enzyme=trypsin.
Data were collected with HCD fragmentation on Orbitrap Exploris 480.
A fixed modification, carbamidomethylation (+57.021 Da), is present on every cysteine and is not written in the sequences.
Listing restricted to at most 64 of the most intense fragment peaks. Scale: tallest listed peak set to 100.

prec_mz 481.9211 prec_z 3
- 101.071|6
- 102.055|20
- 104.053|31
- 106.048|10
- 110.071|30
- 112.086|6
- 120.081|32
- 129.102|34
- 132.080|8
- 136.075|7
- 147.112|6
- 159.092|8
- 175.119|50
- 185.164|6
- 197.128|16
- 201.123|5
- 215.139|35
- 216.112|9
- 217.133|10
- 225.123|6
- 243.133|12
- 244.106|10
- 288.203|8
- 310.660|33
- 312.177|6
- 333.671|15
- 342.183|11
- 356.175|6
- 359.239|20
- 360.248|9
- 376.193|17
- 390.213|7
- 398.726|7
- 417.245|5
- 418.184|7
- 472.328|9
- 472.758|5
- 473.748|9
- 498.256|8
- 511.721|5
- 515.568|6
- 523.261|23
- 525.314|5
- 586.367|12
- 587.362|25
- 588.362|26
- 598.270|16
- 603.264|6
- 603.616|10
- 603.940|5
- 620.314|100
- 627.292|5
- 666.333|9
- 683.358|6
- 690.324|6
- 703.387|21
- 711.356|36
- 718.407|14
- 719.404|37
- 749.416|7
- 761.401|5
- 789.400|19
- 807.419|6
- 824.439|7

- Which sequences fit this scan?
  GQHFQLLPFGSGR (prob. 99%)

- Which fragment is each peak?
  imm. Q at 101.071, imm. H at 110.071, imm. R-NH3 at 112.086, imm. F at 120.081, y1 at 175.119, y6 2+ at 310.660, y4 at 376.193, y5 at 523.261, b5 at 598.270, y6 at 620.314, a6 at 683.358, b6 at 711.356, b7-NH3 at 807.419, b7 at 824.439

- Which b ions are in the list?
  b5, b6 and b7.

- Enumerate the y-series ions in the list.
  y1, y4, y5 and y6.

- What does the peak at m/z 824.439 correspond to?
  The ion b7 accounts for m/z 824.439: the first 7 residues (GQHFQLL), charge 1+.

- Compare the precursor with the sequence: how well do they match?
  Calculated m/z: 481.9212; error: -0.3 ppm.